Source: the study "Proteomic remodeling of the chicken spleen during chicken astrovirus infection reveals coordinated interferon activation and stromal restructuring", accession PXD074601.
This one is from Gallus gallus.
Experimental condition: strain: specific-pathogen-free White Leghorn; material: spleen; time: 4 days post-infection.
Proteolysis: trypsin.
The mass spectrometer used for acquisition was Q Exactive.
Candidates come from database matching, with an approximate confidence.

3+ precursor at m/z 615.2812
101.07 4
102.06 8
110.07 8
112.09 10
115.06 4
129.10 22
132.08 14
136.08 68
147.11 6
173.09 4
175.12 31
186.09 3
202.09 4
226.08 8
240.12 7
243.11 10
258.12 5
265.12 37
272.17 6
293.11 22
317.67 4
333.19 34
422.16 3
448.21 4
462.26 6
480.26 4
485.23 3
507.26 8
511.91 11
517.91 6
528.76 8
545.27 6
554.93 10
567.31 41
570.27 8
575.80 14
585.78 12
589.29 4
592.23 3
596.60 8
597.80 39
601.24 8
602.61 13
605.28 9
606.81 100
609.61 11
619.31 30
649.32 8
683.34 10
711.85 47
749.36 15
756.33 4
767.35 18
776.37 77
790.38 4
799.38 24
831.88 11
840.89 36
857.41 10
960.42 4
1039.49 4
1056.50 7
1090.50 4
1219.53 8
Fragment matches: 175.12 is y1 | 333.19 is y3 | 448.21 is y4 | 545.27 is y5 | 857.41 is y8 | 507.26 is y9^2 | 619.31 is y11^2 | 683.34 is y12^2 | 711.85 is y13^2 | 776.37 is y14^2 | 517.91 is y14^3 | 840.89 is y15^2 | 293.11 is b2 | 422.16 is b3 | 756.33 is b13^2 | 831.88 is y15-18^2 | 265.12 is a2 | 609.61 is precursor-17^3 | 186.09 is internal GQ | 101.07 is immonium Q | 102.06 is immonium E | 110.07 is immonium H | 112.09 is immonium R-17 | 136.08 is immonium Y
Best match: YEEGQSHRPTNPN[Deamidated]ASR [99%]
Modified residues: deamidation on N13
Formula: C75H114N26O29
Theoretical neutral mass: 1842.8245 Da
Error: -1.5 ppm
Explained intensity: 50%
Bonds covered: 11 of 15
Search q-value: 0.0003
Neutral mass: 1842.822 Da